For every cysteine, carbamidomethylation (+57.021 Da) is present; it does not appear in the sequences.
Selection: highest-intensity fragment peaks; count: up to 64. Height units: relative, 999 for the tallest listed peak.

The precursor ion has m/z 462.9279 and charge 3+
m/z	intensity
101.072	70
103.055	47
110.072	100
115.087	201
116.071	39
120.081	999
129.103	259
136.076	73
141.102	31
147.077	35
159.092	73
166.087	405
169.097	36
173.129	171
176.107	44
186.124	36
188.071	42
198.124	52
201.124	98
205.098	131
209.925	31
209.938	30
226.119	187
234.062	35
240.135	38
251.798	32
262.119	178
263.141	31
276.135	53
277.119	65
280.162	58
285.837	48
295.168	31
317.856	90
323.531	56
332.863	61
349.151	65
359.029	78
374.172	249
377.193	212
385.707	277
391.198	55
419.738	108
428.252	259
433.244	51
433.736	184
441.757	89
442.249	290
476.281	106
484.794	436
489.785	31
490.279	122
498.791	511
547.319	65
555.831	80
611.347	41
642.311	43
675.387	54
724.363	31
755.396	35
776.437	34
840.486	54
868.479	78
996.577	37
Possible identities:
  KGSGFHRIIPQF [0.99]
Explained intensity: 57%
Bonds covered: 6 of 11
Measured neutral mass: 1385.762 Da
Cleavage: one end was not made by the enzyme
Labelled peaks:
166.087,y1
391.198,y3
186.124,b2
385.707,b7²⁺
442.249,b8²⁺
996.577,b9
498.791,b9²⁺
547.319,b10²⁺
611.347,b11²⁺
276.135,y2-H2O
277.119,y2-NH3
374.172,y3-NH3
169.097,b2-NH3
377.193,b7-NH3²⁺
433.244,b8-H2O²⁺
433.736,b8-NH3²⁺
489.785,b9-H2O²⁺
490.279,b9-NH3²⁺
198.124,int PQ-CO
205.098,int GF
226.119,int PQ
349.151,int GSGF
101.072,Q immonium
110.072,H immonium
120.081,F immonium

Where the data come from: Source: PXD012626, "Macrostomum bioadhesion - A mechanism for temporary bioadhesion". Species: Macrostomum lignano. Recorded for this sample: strain: DV1; material: tail tissue; extract: deglycosylated. Proteolysis: Lys-N. Peptides were fragmented with HCD and the spectra were recorded on Q Exactive.